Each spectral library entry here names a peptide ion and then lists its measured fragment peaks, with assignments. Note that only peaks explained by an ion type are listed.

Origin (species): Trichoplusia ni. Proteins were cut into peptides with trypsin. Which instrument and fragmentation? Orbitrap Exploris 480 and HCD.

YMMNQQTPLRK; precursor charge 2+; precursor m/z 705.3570
129.102 4% <y1-H2O>; 130.086 4% <y1-NH3>; 136.076 39% <imm(Y)>; 147.113 4% <y1>; 235.093 6% <MM-CO internal>; 243.109 6% <NQ internal>; 246.091 7% <MN internal>; 263.088 4% <MM internal>; 267.116 100% <a2>; 295.111 57% <b2>
303.214 7% <y2>; 367.245 4% <PLR internal>; 371.169 2% <NQQ internal>; 374.149 5% <MNQ internal>; 377.131 5% <MMN internal>; 426.152 5% <b3>; 426.756 2% <y7-H2O++>; 427.250 3% <y7-NH3++>; 484.270 4% <y8-NH3++>; 492.781 10% <y8++>
496.324 6% <y4-NH3>; 502.208 2% <MNQQ internal>; 505.190 2% <MMNQ internal>; 513.350 54% <y4>; 540.195 6% <b4>; 549.790 12% <y9-NH3++>; 558.303 26% <y9++>; 614.401 36% <y5>; 615.316 3% <y10-NH3++>; 615.813 3% <y10-NH3++ iso1>
623.824 14% <y10++>; 651.230 2% <b5-NH3>; 668.255 5% <b5>; 696.351 3% <precursor-H2O++>; 696.841 7% <precursor-NH3++>; 724.443 5% <y6-H2O>; 725.432 7% <y6-NH3>; 742.459 39% <y6>; 779.289 3% <b6-NH3>; 852.511 2% <y7-H2O>
853.487 9% <y7-NH3>; 870.514 32% <y7>; 880.334 3% <b7-NH3>; 967.532 16% <y8-NH3>; 984.558 64% <y8>; 1097.595 3% <y9-H2O>; 1098.573 19% <y9-NH3>; 1115.598 78% <y9>; 1229.613 3% <y10-NH3>; 1246.639 9% <y10>
Estimated confidence: high

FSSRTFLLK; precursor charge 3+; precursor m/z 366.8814
120.081 100% <imm(F)>; 129.102 12% <y1-H2O>; 130.086 13% <y1-NH3>; 147.113 18% <y1>; 207.113 5% <a2>; 242.186 1% <y2-H2O>; 260.197 5% <y2>; 331.173 1% <SSR internal>; 373.281 1% <y3>; 432.769 3% <y7++>
476.284 14% <y8++>; 492.257 2% <SRTF internal>; 551.292 2% <a5>; 579.288 9% <b5>; 726.356 1% <b6>; 811.449 1% <a7>; 839.439 1% <b7>
Estimated confidence: high

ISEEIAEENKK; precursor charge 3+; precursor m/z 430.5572
129.102 94% <y1-H2O>; 130.086 27% <y1-NH3>; 147.112 39% <y1>; 173.128 35% <a2>; 201.124 28% <b2>; 257.197 7% <y2-H2O>; 275.208 21% <y2>; 328.113 11% <SEE-H2O internal>; 346.125 67% <SEE internal>; 389.251 11% <y3>
416.232 10% <y7++>; 471.751 13% <y8-H2O++>; 518.293 15% <y4>; 536.269 8% <y9-H2O++>; 536.772 10% <y9-H2O++ iso1>; 588.789 36% <y10++>; 629.326 17% <y5-H2O>; 647.335 37% <y5>; 700.361 7% <y6-H2O>; 718.372 100% <y6>
831.456 35% <y7>; 960.500 43% <y8>
Estimated confidence: high

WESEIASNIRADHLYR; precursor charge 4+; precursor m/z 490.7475
136.076 16% <imm(Y)>; 159.078 5% <AS internal>; 159.092 58% <imm(W)>; 175.119 11% <y1>; 189.087 21% <ES-CO internal>; 199.071 10% <ES-H2O internal>; 217.082 22% <ES internal>; 288.134 9% <a2>; 316.130 6% <b2>; 338.182 8% <y2>
415.556 8% <y10+++>; 439.232 6% <y11+++>; 451.267 9% <y3>; 579.312 11% <y9++>; 588.326 23% <y4>; 613.825 11% <y10-H2O++>; 622.829 65% <y10++>; 649.341 11% <y11-H2O++>; 649.842 14% <y11-H2O++ iso1>; 658.347 100% <y11++>
714.889 43% <y12++>; 770.401 7% <y13-H2O++>; 774.390 6% <y6>; 779.412 8% <y13++>; 822.920 7% <y14++>
Estimated confidence: high